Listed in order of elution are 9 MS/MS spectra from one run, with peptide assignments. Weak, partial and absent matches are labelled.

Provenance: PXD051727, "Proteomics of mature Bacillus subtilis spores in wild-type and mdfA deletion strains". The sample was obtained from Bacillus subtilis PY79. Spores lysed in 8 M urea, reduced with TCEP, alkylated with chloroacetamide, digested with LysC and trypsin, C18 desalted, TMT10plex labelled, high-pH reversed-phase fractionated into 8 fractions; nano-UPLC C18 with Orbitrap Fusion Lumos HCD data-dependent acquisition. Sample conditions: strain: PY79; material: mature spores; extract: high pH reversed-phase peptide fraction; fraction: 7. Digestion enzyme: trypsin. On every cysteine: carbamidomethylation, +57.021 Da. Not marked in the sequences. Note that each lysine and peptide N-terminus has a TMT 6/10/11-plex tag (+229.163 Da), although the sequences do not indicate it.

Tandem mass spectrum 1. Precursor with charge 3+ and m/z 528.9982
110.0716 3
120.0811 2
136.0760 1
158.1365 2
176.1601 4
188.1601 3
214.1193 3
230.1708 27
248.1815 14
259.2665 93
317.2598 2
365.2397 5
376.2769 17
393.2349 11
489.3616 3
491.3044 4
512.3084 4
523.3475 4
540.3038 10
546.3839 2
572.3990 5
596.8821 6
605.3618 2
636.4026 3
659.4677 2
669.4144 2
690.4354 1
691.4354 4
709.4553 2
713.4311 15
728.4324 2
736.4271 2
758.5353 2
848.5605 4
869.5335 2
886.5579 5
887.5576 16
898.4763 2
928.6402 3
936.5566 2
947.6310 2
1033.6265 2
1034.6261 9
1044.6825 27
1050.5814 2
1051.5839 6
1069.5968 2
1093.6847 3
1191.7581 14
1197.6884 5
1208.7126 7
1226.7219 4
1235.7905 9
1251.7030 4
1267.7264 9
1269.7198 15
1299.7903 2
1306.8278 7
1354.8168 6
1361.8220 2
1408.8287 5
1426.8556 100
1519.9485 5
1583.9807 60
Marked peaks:
ion	m/z
y1 +K	376.2769
y2 +D	491.3044
y3 +K	848.5605
y4 +V	947.6310
y5 +P	1044.6825
y6 +F	1191.7581
b1 +Y	393.2349
b2 +F	540.3038
b4 +PV	736.4271
b5 +K	1093.6847
b6 +D	1208.7126
a1	365.2397
a2	512.3084
prec	1583.9807
immonium F	120.0811
immonium Y	136.0760
tag ion	230.1708
Top hit: YFPVKDK at M+1
Estimated confidence: 99%
Calculated monoisotopic mass: 1582.9691 Da
Backbone bonds with an ion: 6 of 6

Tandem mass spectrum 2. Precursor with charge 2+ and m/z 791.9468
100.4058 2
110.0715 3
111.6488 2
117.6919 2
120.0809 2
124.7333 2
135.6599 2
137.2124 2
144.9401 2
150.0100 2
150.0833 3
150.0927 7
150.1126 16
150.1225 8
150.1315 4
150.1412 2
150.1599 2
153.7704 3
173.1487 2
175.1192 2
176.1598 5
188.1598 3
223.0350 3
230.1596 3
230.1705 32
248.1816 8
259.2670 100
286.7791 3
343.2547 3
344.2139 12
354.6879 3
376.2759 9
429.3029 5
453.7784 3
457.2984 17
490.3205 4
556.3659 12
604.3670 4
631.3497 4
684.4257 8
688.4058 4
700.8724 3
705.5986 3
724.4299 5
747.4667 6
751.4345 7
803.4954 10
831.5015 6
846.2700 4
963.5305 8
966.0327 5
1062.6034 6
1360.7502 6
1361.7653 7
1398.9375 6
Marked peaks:
ion	m/z
y1 +K	376.2759
y2 +N	490.3205
y3 +N	604.3670
b1 +N	344.2139
b2 +L	457.2984
b3 +V	556.3659
b4 +Q	684.4257
b5 +F	831.5015
a2	429.3029
a5	803.4954
immonium F	120.0809
tag ion	230.1705
Top hit: NLVQFM[Oxidation]NNK at M+1
Estimated confidence: 99%
Calculated monoisotopic mass: 1580.8750 Da
Backbone bonds with an ion: 8 of 8

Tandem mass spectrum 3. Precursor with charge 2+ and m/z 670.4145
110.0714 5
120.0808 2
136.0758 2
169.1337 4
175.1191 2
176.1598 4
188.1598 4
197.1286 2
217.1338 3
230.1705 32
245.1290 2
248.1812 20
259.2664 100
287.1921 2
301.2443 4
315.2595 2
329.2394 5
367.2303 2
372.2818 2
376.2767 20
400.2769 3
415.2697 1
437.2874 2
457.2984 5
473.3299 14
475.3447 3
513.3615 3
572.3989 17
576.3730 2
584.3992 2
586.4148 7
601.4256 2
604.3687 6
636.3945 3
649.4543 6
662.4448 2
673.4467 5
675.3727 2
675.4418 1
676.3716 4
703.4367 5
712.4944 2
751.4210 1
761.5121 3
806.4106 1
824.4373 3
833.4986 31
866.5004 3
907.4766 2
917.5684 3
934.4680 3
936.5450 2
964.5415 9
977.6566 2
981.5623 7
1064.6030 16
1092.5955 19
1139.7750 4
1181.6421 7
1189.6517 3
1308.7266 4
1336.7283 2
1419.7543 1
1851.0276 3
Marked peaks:
ion	m/z
y1 +K	376.2767
y2 +P	473.3299
y3 +Y	636.3945
b1 +V	329.2394
b2 +Q	457.2984
b3 +F	604.3687
b4 +V	703.4367
b5 +Y	866.5004
a1	301.2443
a3	576.3730
a4	675.4418
immonium F	120.0808
immonium Y	136.0758
tag ion	230.1705
Top hit: VQFVYPK at M+1
Estimated confidence: 99%
Calculated monoisotopic mass: 1337.8113 Da
Backbone bonds with an ion: 6 of 6

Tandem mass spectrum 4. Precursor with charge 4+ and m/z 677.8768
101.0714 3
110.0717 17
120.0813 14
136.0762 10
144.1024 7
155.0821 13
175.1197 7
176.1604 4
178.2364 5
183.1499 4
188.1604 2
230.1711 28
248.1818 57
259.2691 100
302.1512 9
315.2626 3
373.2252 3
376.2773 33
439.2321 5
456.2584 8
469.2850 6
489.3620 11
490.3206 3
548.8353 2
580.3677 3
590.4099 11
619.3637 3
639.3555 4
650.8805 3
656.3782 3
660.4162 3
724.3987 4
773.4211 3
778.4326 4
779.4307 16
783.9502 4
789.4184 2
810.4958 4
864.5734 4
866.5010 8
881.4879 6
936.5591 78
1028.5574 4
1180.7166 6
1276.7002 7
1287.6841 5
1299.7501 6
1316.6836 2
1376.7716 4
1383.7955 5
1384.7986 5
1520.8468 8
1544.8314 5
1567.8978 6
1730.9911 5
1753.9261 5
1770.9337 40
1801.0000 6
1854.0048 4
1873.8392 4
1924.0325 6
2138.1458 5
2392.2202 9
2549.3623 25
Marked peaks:
ion	m/z
y1 +R	175.1197
y4 +PPS	456.2584
y6 +SI	656.3782
y8 +PQ	881.4879
y9 +F	1028.5574
y13	1544.8314
y15 +PE	1770.9337
b4	936.5591
b7 +PEN	1276.7002
b14	2138.1458
y4-NH3	439.2321
immonium Q	101.0714
immonium F	120.0813
immonium Y	136.0762
tag ion	230.1711
Top hit: AKYDPENVFRFPQSIPPSR at M+2
Estimated confidence: 99%
Calculated monoisotopic mass: 2705.4695 Da
Backbone bonds with an ion: 9 of 18

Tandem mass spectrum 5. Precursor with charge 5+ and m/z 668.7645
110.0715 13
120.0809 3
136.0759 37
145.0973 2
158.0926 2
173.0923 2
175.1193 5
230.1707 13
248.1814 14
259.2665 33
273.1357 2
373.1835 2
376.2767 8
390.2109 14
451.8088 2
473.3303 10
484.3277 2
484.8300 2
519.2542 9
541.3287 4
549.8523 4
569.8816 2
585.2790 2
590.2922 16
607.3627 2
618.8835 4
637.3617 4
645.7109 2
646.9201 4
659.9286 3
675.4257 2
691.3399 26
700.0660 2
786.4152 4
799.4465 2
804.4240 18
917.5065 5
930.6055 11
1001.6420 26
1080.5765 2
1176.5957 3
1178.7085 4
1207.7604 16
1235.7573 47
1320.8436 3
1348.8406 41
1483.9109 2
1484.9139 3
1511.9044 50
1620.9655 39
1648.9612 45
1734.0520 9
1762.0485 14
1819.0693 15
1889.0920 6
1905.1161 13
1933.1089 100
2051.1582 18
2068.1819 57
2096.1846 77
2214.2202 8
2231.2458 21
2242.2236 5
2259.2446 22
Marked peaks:
ion	m/z
y1 +R	175.1193
y4 +GGT	390.2109
y5 +E	519.2542
y6 +A	590.2922
y7 +T	691.3399
y8 +L	804.4240
y9 +L	917.5065
y10 +Y	1080.5765
b4	930.6055
b5 +A	1001.6420
b6++ +P	549.8523
b7 +H	1235.7573
b8 +L	1348.8406
b9 +Y	1511.9044
b10 +H	1648.9612
b11 +I	1762.0485
b12 +G	1819.0693
b13 +N	1933.1089
b14 +Y	2096.1846
b15 +Y	2259.2446
y1-NH3	158.0926
y4-NH3	373.1835
y8-H2O	786.4152
b15-NH3	2242.2236
a7	1207.7604
a8	1320.8436
a9	1483.9109
a10	1620.9655
a11	1734.0520
a13	1905.1161
a14	2068.1819
a15	2231.2458
int TA-CO	145.0973
int TA	173.0923
immonium H	110.0715
immonium Y	136.0759
tag ion	230.1707
a9 isotope	1484.9139
Top hit: KLTEAPHLYHIGNYYYLLTAEGGTR at M+1
Estimated confidence: 98%
Calculated monoisotopic mass: 3337.7865 Da
Backbone bonds with an ion: 19 of 24

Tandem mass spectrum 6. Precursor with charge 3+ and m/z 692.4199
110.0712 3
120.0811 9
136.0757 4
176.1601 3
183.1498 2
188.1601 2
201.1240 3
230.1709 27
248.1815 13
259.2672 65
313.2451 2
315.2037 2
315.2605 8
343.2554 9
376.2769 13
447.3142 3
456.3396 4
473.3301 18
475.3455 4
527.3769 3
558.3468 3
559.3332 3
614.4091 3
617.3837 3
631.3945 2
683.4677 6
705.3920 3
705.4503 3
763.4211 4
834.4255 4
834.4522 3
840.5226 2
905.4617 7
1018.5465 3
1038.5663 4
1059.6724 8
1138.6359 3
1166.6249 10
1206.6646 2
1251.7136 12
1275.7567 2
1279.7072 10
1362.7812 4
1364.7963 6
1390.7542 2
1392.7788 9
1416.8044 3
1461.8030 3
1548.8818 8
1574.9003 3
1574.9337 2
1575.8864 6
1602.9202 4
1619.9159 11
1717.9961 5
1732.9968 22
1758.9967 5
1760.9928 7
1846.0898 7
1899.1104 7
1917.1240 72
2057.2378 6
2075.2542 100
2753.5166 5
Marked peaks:
ion	m/z
y1 +K	376.2769
y2 +P	473.3301
y4 +PL	683.4677
y9	1275.7567
y10 +S	1362.7812
y12 +SV	1548.8818
y13 +A	1619.9159
y14 +L	1732.9968
b1 +I	343.2554
b2 +L	456.3396
b3 +A	527.3769
b4 +S	614.4091
b8	1038.5663
b9 +Q	1166.6249
b10 +L	1279.7072
b13 +LPL	1602.9202
a1	315.2605
a9	1138.6359
a10	1251.7136
a13	1574.9337
prec	2075.2542
tag ion	230.1709
Top hit: ILASVSSEQLLPLPK plus a sodium ion in place of a proton (+21.982 Da), site not determined
Estimated confidence: 90%

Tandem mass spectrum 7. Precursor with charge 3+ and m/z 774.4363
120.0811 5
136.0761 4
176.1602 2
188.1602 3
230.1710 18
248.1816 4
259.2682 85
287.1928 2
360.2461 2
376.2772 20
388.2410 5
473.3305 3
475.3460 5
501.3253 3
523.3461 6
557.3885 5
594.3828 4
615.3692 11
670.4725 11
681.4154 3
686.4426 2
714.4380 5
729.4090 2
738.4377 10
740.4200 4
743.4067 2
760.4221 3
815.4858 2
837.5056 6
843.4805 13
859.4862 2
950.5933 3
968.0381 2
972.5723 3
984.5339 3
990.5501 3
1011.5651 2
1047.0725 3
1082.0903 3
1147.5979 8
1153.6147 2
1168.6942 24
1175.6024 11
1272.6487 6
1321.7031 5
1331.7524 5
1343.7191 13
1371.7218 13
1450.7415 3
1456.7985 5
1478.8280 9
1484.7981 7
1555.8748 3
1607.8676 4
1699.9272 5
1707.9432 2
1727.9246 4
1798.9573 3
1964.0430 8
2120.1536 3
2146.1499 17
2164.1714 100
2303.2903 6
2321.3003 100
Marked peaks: nothing assigned
Top hit: no peptide assigned

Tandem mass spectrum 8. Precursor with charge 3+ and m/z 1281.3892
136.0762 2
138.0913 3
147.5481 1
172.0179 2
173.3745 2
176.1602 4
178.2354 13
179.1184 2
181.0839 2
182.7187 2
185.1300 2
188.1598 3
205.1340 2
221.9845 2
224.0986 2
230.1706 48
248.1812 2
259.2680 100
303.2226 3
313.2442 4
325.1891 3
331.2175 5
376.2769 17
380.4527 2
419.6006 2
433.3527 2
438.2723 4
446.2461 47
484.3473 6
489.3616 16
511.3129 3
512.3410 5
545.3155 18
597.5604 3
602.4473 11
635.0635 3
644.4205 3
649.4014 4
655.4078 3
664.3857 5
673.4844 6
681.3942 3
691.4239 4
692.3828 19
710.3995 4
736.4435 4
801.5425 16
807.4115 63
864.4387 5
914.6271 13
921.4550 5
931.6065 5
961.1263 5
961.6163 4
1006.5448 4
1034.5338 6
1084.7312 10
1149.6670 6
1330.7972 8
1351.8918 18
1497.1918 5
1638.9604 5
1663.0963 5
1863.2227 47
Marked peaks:
ion	m/z
y1 +K	376.2769
y2 +L	489.3616
y3 +L	602.4473
y4 +A	673.4844
y6 +GA	801.5425
y7 +I	914.6271
y9 +GI	1084.7312
y12 +PGL	1351.8918
y15 +PGK	1863.2227
b1 +T	331.2175
b2 +D	446.2461
b3 +V	545.3155
b4 +F	692.3828
b5 +N[Deamidated]	807.4115
b6 +G	864.4387
b7 +G	921.4550
b8 +I	1034.5338
a1	303.2226
a4	664.3857
a8	1006.5448
int AL	185.1300
int PGLG	325.1891
int PGLGI	438.2723
int PGK	512.3410
immonium Y	136.0762
tag ion	230.1706
Top hit: TDVFN[Deamidated]GGITYSGSTISM[Oxidation]PGKPGLGIIGAALLK at M+2
Estimated confidence: 90%
Calculated monoisotopic mass: 3839.1363 Da
Backbone bonds with an ion: 17 of 31

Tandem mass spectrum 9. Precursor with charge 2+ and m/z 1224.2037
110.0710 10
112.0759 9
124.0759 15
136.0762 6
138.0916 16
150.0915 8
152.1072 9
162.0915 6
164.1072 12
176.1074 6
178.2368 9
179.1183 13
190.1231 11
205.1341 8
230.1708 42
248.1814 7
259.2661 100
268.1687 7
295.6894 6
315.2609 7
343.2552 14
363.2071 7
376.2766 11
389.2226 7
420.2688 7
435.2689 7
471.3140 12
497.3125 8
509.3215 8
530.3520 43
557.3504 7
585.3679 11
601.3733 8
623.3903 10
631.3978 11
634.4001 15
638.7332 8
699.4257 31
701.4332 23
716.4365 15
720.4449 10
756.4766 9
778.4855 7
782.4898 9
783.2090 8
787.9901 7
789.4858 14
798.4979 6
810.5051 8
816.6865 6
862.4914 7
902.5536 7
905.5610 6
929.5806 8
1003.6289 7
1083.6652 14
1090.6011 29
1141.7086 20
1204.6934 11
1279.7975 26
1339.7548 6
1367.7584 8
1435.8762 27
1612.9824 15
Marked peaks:
ion	m/z
y1 +K	376.2766
y3 +PG	530.3520
y4 +W	716.4365
b1 +L	343.2552
b2 +Q	471.3140
b4 +LD	699.4257
b5 +Y	862.4914
b7 +LD	1090.6011
a1	315.2609
immonium H	110.0710
immonium Y	136.0762
tag ion	230.1708
Top hit: LQLDYLDLYLIHWPGK at M+2
Estimated confidence: 99%
Calculated monoisotopic mass: 2444.3873 Da
Backbone bonds with an ion: 8 of 15